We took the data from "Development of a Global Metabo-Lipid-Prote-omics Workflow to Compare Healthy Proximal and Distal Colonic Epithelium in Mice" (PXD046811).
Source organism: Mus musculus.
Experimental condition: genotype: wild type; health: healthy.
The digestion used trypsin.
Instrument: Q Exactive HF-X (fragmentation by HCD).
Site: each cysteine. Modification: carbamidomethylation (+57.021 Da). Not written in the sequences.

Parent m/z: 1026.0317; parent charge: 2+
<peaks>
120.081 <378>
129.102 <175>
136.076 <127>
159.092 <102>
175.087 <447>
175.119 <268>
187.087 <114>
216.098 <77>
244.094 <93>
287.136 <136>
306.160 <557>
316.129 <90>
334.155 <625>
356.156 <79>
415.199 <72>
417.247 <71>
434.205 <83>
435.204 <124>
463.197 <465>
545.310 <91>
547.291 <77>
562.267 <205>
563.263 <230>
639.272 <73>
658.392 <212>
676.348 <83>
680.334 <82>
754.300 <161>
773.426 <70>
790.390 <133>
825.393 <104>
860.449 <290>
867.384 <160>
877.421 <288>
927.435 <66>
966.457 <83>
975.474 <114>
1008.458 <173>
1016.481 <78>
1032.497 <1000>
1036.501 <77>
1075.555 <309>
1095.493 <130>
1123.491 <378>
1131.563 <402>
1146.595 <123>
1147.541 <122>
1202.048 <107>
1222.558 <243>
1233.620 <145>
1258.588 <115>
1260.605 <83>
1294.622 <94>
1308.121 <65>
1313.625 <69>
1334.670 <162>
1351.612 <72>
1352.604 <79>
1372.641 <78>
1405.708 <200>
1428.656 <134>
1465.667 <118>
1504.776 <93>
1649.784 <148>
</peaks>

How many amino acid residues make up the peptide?
Residues: 19.

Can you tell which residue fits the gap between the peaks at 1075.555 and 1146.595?
They sit 71.040 apart, and that matches alanine (A) (residue mass 71.037).

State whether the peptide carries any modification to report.
No, none.

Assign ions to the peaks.
y1+ +R: 175.119
y5+: 680.334
y9+: 1075.555
y10+ +A: 1146.595
y11+ +S: 1233.620
y12+ +T: 1334.670
y13+ +A: 1405.708
y14+ +V: 1504.776
b2+ +TN: 216.098
b3+ +A: 287.136
b4+ +F: 434.205
b5+ +L: 547.291
immonium F: 120.081
immonium Y: 136.076

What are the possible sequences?
TNAFLVATSAPQAVLYNDR 99%
Likely interfering peptide: FWEVISDEHGIDPSGNYVGDSDLQLER (3+), giving b2+ 334.155, y3+ 417.247, b3+ 463.197, b4+ 562.267, y5+ 658.392, y7+ 860.449, y8+ 975.474, y9+ 1032.497, y10+ 1131.563, y11+ 1294.622, b11+ 1313.625, y15+ 1649.784